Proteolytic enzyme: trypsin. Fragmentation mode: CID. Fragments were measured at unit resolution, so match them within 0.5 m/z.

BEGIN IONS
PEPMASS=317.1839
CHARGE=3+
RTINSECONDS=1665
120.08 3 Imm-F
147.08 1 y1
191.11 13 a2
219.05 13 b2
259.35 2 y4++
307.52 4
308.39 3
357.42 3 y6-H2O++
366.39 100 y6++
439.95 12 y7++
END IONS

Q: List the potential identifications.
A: AFVDKLEK, probability 98%